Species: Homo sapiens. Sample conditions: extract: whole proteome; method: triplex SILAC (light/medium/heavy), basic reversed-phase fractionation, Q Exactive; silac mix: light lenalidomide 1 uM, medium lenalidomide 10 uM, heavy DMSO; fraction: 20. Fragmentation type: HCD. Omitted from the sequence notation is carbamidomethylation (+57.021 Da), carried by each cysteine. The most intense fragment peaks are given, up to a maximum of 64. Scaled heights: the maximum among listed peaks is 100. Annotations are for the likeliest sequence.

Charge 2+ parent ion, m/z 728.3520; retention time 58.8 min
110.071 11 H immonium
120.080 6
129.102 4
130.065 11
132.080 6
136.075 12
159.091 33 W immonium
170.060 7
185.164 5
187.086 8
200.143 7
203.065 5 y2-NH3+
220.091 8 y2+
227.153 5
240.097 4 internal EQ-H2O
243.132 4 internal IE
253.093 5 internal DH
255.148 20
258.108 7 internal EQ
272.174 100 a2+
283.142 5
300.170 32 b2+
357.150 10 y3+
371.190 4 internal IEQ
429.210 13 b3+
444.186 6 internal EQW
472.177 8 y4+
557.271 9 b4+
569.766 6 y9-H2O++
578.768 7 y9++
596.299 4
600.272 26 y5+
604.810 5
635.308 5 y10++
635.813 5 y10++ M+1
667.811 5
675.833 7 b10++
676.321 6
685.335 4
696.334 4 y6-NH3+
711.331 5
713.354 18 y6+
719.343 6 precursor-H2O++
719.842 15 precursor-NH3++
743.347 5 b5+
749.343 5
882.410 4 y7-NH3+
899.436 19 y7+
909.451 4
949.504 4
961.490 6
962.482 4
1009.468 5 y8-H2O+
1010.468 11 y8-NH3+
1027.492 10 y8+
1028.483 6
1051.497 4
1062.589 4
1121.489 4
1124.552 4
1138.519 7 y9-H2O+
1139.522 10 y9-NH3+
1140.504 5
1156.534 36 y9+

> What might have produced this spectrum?
WIEQWIKDHNS
Confidence in the match: firm

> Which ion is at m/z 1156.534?
m/z 1156.534 corresponds to y9+, i.e. the last 9 residues (EQWIKDHNS), charge 1+.

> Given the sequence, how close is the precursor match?
The mass error is -3.3 ppm, as the calculated m/z is 728.3544.

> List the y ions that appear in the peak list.
y2, y3, y4, y5, y6, y7, y8, y9 and y10.

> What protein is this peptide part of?
Adenylate kinase isoenzyme 6 (AK6, Q9Y3D8), residues 162 to 172.